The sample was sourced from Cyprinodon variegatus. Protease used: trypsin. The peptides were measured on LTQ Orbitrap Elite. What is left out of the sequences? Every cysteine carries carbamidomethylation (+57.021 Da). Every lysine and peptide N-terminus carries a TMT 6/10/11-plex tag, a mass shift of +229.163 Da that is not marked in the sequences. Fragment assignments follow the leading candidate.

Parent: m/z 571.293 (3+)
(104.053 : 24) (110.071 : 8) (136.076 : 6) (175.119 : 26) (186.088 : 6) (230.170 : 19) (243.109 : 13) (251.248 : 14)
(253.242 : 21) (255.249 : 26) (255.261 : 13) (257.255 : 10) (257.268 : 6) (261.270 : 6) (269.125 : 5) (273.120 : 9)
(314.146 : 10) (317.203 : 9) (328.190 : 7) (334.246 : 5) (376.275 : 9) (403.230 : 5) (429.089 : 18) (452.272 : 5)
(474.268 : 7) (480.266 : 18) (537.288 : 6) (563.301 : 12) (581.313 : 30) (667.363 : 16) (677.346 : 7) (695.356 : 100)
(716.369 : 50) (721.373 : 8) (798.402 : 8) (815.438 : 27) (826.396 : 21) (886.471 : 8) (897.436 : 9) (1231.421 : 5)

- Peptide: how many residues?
  Residues: 14.

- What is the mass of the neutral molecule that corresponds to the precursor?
  1710.857 Da, which is the difference m/z − 1.00728 multiplied by 3.

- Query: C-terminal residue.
  Residue: arginine (R).

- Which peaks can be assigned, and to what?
  175.119 [y1 +R]; 403.230 [y3 +ID]; 474.268 [y4 +A]; 716.369 [y7 +GGQ]; 815.438 [y8 +V]; 886.471 [y9 +A]; 317.203 [b1 +S]; 480.266 [b2 +Y]; 581.313 [b3 +T]; 695.356 [b4 +N]; 826.396 [b5 +M]; 897.436 [b6 +A]; 273.120 [y2-NH3]; 563.301 [b3-H2O]; 677.346 [b4-H2O]; 452.272 [a2]; 667.363 [a4]; 798.402 [a5]; 186.088 [internal GQ]; 243.109 [internal GGQ]; 314.146 [internal GGQA]; 104.053 [M immonium]; 136.076 [Y immonium]; 230.170 [cleaved tag]

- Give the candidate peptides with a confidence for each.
  SYTNMAVGGQAIDR
Confidence: 99%

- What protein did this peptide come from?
  Carnitine O-acetyltransferase (A0A3Q2CZ23), residues 514 to 527 (other genes whose proteins hold it: 1).

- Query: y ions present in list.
  y1, y3, y4, y7, y8 and y9.